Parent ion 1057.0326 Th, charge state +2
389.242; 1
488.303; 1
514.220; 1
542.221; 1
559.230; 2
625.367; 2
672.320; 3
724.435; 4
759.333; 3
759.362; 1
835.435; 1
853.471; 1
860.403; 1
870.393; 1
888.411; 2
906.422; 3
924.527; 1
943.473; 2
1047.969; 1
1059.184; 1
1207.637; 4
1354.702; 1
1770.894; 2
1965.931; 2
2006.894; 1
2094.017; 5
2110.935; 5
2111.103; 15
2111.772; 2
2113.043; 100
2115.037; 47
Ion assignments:
389.242 → y3
488.303 → y4
559.230 → b5
625.367 → y5
672.320 → b6
724.435 → y6
759.362 → b7
853.471 → y7
888.411 → b8-H2O
906.422 → b8
924.527 → y8
943.473 → y17²⁺
1207.637 → y11
1354.702 → y12
1770.894 → y16
2113.043 → precursor
Peptide call: VQDSEISFPEGAEVHVLEK
Conf.: high
Could also be: none
PTMs: none; Chemical formula: C93H145N23O33; Calculated monoisotopic mass: 2112.0375 Da; Error: +6.2 ppm; Share of listed intensity explained: 60%; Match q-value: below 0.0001; Source protein: SH3 and PX domain-containing protein 2A (Sh3pxd2a, O89032); Position in protein: 847-865; Residues the ladder does not order: V1-Q2, S4-E5, P9-G11, L17-K19

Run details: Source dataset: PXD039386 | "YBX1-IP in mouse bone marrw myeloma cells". Organism of origin: Mus musculus. Sample conditions: material: bone marrow myeloma cells; treatment: immunoprecipitation with anti-YBX1 antibody; extract: YBX1 immunoprecipitate, in-gel trypsin digest. Digestion was done with trypsin. MS/MS on Q Exactive HF, fragmentation by CID.